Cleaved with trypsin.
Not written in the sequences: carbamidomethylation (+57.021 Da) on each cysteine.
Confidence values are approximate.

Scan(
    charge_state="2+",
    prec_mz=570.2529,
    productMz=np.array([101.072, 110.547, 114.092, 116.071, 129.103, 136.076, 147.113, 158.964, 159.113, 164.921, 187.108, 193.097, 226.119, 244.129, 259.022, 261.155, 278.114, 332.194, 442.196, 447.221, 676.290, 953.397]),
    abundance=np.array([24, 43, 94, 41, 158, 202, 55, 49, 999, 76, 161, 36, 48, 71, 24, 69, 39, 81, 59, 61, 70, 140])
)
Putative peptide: SVGGYNDDANK (very strong, 99%)
Elemental formula: C46H70N14O20; Theoretical neutral mass: 1138.4891 Da; Matched intensity: 83%; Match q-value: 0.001; Precursor neutral mass: 1138.491 Da; Residues the ladder does not order: S1-V2, G4-Y5, N6-D7
Ion assignments:
- 129.103: y1-H2O
- 136.076: imm Y
- 147.113: y1
- 159.113: a2
- 187.108: b2
- 226.119: b3-H2O
- 244.129: b3
- 261.155: y2
- 278.114: int. YN
- 332.194: y3
- 447.221: y4
- 676.290: y6
- 953.397: y9